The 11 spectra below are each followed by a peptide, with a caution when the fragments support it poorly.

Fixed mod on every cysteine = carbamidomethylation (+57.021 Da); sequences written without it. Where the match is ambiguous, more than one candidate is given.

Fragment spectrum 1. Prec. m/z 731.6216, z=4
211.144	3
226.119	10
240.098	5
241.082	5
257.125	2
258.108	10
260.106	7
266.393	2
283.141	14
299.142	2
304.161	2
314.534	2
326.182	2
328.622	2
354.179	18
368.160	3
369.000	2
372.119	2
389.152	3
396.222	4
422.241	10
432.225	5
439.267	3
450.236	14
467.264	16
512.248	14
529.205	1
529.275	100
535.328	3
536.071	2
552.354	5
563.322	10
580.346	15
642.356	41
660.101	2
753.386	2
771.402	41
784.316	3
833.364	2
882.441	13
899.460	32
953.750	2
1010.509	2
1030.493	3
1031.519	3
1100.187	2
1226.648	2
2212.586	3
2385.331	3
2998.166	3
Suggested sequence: LPANALLGEENKGFYYLMQELPQER - probable, 90%
Share of listed intensity explained: 86%
Backbone bonds with an ion: 11 of 24
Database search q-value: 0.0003
Identified fragments: 211.14 (b2), 226.12 (PQ internal), 240.10 (QE-H2O internal), 257.13 (ANA internal), 258.11 (QE internal), 260.11 (MQ internal), 283.14 (PAN internal), 304.16 (y2), 354.18 (PANA internal), 368.16 (GFY internal), 389.15 (MQE internal), 396.22 (b4), 432.23 (y3), 439.27 (a5), 450.24 (y7^2), 467.26 (b5), 512.25 (y4-NH3), 529.28 (y4), 552.35 (a6), 563.32 (b6-NH3), 580.35 (b6), 642.36 (y5), 753.39 (y6-H2O), 771.40 (y6), 882.44 (y7-NH3), 899.46 (y7), 1030.49 (y8)

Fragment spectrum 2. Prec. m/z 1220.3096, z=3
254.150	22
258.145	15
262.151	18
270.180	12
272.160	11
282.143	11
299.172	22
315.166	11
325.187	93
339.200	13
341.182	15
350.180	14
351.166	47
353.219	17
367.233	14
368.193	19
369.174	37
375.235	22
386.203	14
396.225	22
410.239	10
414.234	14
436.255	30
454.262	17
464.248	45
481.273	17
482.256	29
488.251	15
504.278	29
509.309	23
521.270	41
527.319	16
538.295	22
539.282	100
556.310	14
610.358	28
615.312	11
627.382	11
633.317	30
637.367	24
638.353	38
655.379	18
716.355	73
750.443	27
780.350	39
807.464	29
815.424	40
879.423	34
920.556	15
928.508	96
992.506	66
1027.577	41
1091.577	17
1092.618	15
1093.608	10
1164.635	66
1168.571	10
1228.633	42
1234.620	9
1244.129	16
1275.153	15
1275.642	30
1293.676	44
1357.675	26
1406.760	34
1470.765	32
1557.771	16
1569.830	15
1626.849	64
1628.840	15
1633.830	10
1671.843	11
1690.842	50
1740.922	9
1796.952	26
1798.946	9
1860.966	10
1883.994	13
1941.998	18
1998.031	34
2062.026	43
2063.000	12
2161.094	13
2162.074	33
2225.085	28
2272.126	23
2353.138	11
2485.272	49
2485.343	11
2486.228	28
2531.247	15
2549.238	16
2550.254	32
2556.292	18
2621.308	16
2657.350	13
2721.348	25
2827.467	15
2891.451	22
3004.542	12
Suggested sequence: QLGSLGVLGITAPVQYGGSGLGYLEHVLVM(ox)EEISR - confident, 99%
Share of listed intensity explained: 74%
Backbone bonds with an ion: 23 of 34
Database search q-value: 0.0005
Identified fragments: 254.15 (GIT-H2O internal), 258.15 (LGS internal), 262.15 (y2), 270.18 (LGV internal), 272.16 (GIT internal), 282.14 (b3-NH3), 299.17 (b3), 315.17 (GSLG internal), 325.19 (PVQ internal), 368.19 (b4-H2O), 369.17 (b4-NH3), 375.24 (y3), 386.20 (b4), 396.23 (APVQ internal), 481.27 (b5-H2O), 482.26 (b5-NH3), 488.25 (PVQY internal), 504.28 (y4), 538.30 (b6-H2O), 539.28 (b6-NH3), 556.31 (b6), 615.31 (y5-H2O), 627.38 (a7), 633.32 (y5), 637.37 (b7-H2O), 638.35 (b7-NH3), 655.38 (b7), 716.36 (y6-CH4SO), 750.44 (b8-H2O), 780.35 (y6), 807.46 (b9-H2O), 815.42 (y7-CH4SO), 879.42 (y7), 920.56 (b10-H2O), 928.51 (y8-CH4SO), 992.51 (y8), 1027.58 (y9-CH4SO), 1091.58 (y9), 1164.64 (y10-CH4SO), 1168.57 (y21-NH3^2), 1228.63 (y10), 1293.68 (y11-CH4SO), 1357.68 (y11), 1406.76 (y12-CH4SO), 1470.77 (y12), 1569.83 (y13-CH4SO), 1626.85 (y14-CH4SO), 1628.84 (y31-NH3^2), 1633.83 (y13), 1690.84 (y14), 1796.95 (y16-CH4SO), 1860.97 (y16), 1883.99 (y17-CH4SO), 1998.03 (y19-CH4SO), 2062.03 (y19), 2161.09 (y20-CH4SO), 2225.09 (y20), 2353.14 (y21), 2485.27 (y23-CH4SO), 2531.25 (y23-H2O), 2556.29 (y24-CH4SO), 2657.35 (y25-CH4SO), 2721.35 (y25), 2827.47 (y27-CH4SO), 2891.45 (y27), 3004.54 (y28)

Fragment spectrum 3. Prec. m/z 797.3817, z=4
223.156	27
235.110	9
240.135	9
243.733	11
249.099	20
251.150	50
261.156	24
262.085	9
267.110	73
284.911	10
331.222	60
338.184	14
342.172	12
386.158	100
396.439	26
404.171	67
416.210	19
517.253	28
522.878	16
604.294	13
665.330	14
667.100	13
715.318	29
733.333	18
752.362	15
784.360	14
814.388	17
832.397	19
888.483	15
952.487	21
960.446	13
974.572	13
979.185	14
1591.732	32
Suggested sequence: EHHLSEVQNM(ox)ASEEKLEQVLSSM(ox)KENK - probable, 90%
Share of listed intensity explained: 68%
Backbone bonds with an ion: 10 of 26
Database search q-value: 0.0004
Identified fragments: 223.16 (HL-CO internal), 249.10 (b2-H2O), 251.15 (HL internal), 261.16 (y2), 262.09 (NM(ox) internal), 267.11 (b2), 338.18 (HLS internal), 386.16 (b3-H2O), 404.17 (b3), 517.25 (b4), 665.33 (y5), 715.32 (b6-H2O), 733.33 (b6), 752.36 (y6), 814.39 (b7-H2O), 832.40 (b7), 888.48 (y8-CH4SO), 952.49 (y8), 960.45 (b8)

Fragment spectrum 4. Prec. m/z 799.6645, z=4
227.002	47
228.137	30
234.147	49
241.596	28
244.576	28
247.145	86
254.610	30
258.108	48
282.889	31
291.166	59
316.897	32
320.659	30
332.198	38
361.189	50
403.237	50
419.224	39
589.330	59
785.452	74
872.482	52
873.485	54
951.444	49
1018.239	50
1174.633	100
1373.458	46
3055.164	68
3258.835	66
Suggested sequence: VFQDKDAM(ox)LNAAFALAADISSKSPVAVQGSK - probable, 90%
Share of listed intensity explained: 59%
Backbone bonds with an ion: 8 of 30
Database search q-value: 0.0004
Identified fragments: 234.15 (y2), 247.15 (b2), 258.11 (AAD internal), 291.17 (y3), 332.20 (FAL internal), 361.19 (AAFA internal), 403.24 (AFAL internal), 419.22 (y4), 589.33 (y6), 785.45 (y8), 872.48 (y9), 873.49 (y9 13C), 1174.63 (y12)

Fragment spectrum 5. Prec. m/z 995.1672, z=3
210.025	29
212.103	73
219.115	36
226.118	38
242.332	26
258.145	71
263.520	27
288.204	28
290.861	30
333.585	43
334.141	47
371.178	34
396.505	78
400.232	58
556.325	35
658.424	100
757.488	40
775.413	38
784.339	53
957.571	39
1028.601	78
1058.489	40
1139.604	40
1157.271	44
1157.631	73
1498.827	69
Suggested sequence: SVAFPCISTGVFGYPNEEAAEVVLASLR - probable, 90%
Share of listed intensity explained: 34%
Backbone bonds with an ion: 7 of 27
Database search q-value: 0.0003
Identified fragments: 258.15 (b3), 288.20 (y2), 658.42 (y6), 757.49 (y7), 957.57 (y9), 1028.60 (y10), 1157.63 (y11)

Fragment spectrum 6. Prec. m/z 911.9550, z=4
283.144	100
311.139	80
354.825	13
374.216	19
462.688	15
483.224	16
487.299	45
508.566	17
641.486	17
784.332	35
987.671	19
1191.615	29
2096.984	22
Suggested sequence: YFVSSGSVTVNADSSVQLLAEEAVTLDM(ox)LDLGAAR - possible, 60% or none of these - possible, 40%
Identified fragments: 283.14 (a2), 311.14 (b2), 374.22 (y4), 487.30 (y5), 1191.62 (y11)

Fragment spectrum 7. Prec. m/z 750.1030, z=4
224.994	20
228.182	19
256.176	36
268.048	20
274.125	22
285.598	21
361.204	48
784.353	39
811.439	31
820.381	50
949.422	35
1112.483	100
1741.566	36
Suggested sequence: RVPDITECKEGDVLCIYEAEMQWR - probable, 90%
Share of listed intensity explained: 72%
Backbone bonds with an ion: 6 of 23
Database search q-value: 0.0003
Identified fragments: 228.18 (a2), 256.18 (b2), 274.13 (LC internal), 361.20 (y2), 811.44 (b7), 820.38 (y6), 949.42 (y7), 1112.48 (y8)

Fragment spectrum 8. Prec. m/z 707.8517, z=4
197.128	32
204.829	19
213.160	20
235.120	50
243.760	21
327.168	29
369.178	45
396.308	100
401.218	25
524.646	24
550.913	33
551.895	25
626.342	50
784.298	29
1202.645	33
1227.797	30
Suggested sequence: GVDPAEQRSDSRSPGSISYLPSFFTK - possible, 60% or none of these - possible, 40%
Identified fragments: 369.18 (b4), 1202.65 (y10)

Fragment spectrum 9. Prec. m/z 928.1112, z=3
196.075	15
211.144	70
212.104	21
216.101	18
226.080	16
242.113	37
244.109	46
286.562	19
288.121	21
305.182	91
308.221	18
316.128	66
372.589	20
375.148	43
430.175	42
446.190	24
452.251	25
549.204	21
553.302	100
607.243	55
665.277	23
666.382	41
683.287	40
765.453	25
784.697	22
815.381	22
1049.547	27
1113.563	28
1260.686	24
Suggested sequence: WENPLMGWASTADPLSNM(ox)VLTFSAK - probable, 85% or none of these - unlikely, 15%
Share of listed intensity explained: 63%
Backbone bonds with an ion: 8 of 24
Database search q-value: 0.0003
Identified fragments: 211.14 (PL internal), 212.10 (NP internal), 244.11 (GW internal), 288.12 (TAD internal), 305.18 (y3), 316.13 (b2), 375.15 (MGW internal), 430.18 (b3), 446.19 (MGWA internal), 452.25 (y4), 553.30 (y5), 666.38 (y6), 765.45 (y7), 1113.56 (y10)

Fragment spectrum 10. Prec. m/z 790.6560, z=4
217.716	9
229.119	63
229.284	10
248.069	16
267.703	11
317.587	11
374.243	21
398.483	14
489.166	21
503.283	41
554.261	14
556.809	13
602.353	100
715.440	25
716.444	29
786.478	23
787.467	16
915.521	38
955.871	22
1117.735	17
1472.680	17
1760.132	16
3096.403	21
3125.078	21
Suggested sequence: TLSCLSTSTDAASVVHSTDLVVEAIVENLK - possible, 60% or none of these - possible, 40%
Identified fragments: 229.12 (DL internal), 374.24 (y3), 503.28 (y4), 602.35 (y5), 715.44 (y6), 786.48 (y7), 915.52 (y8)

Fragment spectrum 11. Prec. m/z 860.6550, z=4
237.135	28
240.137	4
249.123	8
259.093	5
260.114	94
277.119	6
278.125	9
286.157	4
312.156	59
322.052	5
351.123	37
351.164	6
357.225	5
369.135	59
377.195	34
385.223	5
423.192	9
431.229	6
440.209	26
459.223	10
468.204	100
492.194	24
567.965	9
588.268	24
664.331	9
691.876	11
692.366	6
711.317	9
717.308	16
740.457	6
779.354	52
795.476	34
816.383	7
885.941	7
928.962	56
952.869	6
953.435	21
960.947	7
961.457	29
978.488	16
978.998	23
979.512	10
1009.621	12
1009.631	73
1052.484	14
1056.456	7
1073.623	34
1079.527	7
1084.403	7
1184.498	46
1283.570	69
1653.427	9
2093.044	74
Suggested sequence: HACVPVDFEEVHVSSNADEEDIRNAIM(ox)AIR - probable, 90%
Share of listed intensity explained: 60%
Backbone bonds with an ion: 8 of 29
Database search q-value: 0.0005
Identified fragments: 312.16 (PVD internal), 351.12 (b3-H2O), 369.14 (b3), 440.21 (a4), 459.22 (PVDF internal), 468.20 (b4), 588.27 (PVDFE internal), 664.33 (b6), 717.31 (PVDFEE internal), 779.35 (b7), 928.96 (y17-CH4SO^2), 960.95 (y17^2), 1009.63 (y9-CH4SO), 1073.62 (y9), 1184.50 (b10), 1283.57 (b11), 2093.04 (y19-CH4SO)

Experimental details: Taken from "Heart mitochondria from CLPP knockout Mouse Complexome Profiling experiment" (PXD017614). The sample under study is from Mus musculus. The protease used was trypsin. The instrument used was Q Exactive. Fragments with a clear isotope pattern were recalculated as singly charged ions.